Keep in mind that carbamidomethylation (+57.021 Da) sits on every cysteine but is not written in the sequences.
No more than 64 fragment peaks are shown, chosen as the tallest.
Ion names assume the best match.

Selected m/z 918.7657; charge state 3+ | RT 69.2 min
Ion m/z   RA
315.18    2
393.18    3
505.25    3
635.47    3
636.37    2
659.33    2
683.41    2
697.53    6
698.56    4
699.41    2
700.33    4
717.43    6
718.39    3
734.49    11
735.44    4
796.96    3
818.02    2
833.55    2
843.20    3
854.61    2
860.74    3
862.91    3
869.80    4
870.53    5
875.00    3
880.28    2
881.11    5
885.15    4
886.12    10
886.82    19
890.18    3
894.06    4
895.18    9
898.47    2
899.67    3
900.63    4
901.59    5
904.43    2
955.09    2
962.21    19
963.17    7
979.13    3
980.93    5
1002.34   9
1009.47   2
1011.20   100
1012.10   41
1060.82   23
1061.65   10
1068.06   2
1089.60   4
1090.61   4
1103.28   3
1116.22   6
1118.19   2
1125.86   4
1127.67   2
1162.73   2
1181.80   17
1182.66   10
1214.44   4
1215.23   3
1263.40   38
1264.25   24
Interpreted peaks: 1011.20 y18(2+); 1263.40 y22(2+); 1060.82 y19(2+); 962.21 y18-H3PO4(2+); 1181.80 y21(2+); 734.49 b6; 886.12 p-H3PO4(3+); 1002.34 y18-H2O(2+); 697.53 y7; 1089.60 y10; 735.44 b6+i; 635.47 b5; 393.18 b3; 796.96 y14(2+); 833.55 b14(2+); 1162.73 b10; 854.61 y15(2+); 315.18 y3
Proposed peptide: TQYNQVPSEDFERAPQS(+79.97)PTLAPAK
Estimated probability: 0.95
Close rivals: none close
Modifications: phosphorylation on S17; Chemical formula: C117H181N32O43P; Matched intensity: 51%; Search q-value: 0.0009; Protein: Coxsackievirus and adenovirus receptor homolog (Cxadr, P97792); Observed mass: 2753.275 Da

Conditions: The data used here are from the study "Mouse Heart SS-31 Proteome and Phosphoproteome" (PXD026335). Species of origin: Mus musculus. Conditions of this sample: material: heart; extract: phosphopeptide enrichment (Fe-IMAC); method: LTQ Orbitrap Velos, CID ion trap MS/MS. For digestion, trypsin was used. Frag. method: CID. Low-resolution MS/MS; allow 0.5 m/z on fragment masses.